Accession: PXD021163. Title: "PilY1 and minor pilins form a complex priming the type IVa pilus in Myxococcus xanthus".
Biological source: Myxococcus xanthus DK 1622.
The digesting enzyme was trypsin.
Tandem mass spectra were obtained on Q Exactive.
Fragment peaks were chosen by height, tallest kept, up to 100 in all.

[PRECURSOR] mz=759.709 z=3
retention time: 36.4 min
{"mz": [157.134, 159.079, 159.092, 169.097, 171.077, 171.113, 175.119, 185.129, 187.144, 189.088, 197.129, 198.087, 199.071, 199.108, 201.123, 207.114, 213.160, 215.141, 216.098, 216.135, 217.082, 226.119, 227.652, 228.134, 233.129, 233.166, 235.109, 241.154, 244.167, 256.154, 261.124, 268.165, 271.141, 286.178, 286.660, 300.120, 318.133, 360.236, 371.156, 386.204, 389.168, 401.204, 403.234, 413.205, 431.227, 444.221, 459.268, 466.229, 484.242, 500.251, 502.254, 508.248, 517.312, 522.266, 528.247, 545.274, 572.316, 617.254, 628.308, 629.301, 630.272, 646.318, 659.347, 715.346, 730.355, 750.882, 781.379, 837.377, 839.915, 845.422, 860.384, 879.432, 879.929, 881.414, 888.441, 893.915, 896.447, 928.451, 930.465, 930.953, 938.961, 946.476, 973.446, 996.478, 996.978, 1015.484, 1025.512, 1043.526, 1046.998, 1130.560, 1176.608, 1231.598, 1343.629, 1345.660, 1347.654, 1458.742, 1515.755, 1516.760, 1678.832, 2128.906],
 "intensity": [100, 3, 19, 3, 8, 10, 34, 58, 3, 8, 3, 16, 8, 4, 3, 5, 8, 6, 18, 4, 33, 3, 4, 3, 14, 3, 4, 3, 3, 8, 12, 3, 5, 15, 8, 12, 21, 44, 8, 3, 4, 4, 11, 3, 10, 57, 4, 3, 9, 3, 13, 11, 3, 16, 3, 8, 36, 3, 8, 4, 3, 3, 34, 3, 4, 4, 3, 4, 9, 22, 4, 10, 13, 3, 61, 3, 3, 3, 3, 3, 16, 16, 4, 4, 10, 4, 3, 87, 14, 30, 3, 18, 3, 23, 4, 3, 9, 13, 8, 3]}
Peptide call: ALTDTPYGLNTSPTWSPDGKR
ID confidence: firm, 99%
Other contenders: none
Modified residues: none
Chemical formula: C100H153N27O34
Theoretical neutral mass: 2276.1073 Da
Cleavages seen: 17 of 20
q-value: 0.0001
Protein match: Tol-Pal system protein TolB (tolB, Q1D0D0)
Residues: 277-297
Identified fragments: 175.119: y1; 360.236: y3; 572.316: y5; 286.660: y5²⁺; 659.347: y6; 845.422: y7; 946.476: y8; 1043.526: y9; 522.266: y9²⁺; 1130.560: y10; 1231.598: y11; 1345.660: y12; 1458.742: y13; 1515.755: y14; 1678.832: y15; 839.915: y15²⁺; 888.441: y16²⁺; 938.961: y17²⁺; 996.478: y18²⁺; 1046.998: y19²⁺; 185.129: b2; 286.178: b3; 401.204: b4; 502.254: b5; 1025.512: y9-H2O; 879.432: y16-H2O²⁺; 879.929: y16-NH3²⁺; 268.165: b3-H2O; 484.242: b5-H2O; 157.134: a2; 171.077: int TS-H2O; 171.113: int GL; 187.144: int LT-CO; 189.088: int TS; 197.129: int LT-H2O; 198.087: int NT-H2O; 199.071: int TD-H2O; 199.108: int TP; 215.141: int LT; 216.098: int NT; 217.082: int TD; 228.134: int LN; 233.129: int PY-CO; 261.124: int PY; 300.120: int SPD; 386.204: int GLNT; 431.227: int PYGL; 545.274: int PYGLN; 646.318: int PYGLNT; 159.092: imm. W; 1516.760: y14 iso1